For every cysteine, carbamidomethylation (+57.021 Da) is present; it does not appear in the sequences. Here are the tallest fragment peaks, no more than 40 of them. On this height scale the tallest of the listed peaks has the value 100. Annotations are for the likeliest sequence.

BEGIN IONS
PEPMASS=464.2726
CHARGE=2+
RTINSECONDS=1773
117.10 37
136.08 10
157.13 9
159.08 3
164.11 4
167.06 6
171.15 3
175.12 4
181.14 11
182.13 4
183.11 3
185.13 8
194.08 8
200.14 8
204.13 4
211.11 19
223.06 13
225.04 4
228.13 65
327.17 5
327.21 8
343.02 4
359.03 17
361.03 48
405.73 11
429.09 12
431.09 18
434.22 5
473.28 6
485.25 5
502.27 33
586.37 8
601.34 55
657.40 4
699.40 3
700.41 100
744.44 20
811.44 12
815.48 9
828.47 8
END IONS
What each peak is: 181.14 (y1) | 502.27 (y4) | 601.34 (y5) | 700.41 (y6) | 828.47 (y7) | 228.13 (b2) | 164.11 (y1-NH3) | 327.17 (y2-NH3) | 485.25 (y4-NH3) | 811.44 (y7-NH3) | 405.73 (y7-H2O^2+) | 211.11 (b2-NH3) | 200.14 (a2) | 159.08 (GT internal) | 136.08 (imm Y)
Shortlist:
#1 VQVVGTYR[+6.0201] [99%]
PTMs: a heavy SILAC label on R8
Formula: C35[13C]6H68N12O12
Theoretical neutral mass: 926.5281 Da
Mass error: +2.7 ppm
Share of listed intensity explained: 57%
Protein: DNA replication licensing factor MCM3 (MCM3, P25205)
Protein's organism: Homo sapiens
Order not fixed by the main ion series: G5-Y7

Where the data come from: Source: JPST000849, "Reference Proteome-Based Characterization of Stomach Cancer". Derived from Homo sapiens. Quantitative proteomic characterization of stomach (gastric) cancer cell lines using a SILAC-labelled reference proteome as an internal standard. Several gastric cancer cell lines (SNU-1, SNU-5, SNU-16, MKN-45, MKN-74) were analysed with replicates and peptide fractionation. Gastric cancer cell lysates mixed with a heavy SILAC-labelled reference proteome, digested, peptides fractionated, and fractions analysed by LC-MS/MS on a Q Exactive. Peptides were generated by digestion with trypsin. Which instrument and fragmentation? Q Exactive and HCD.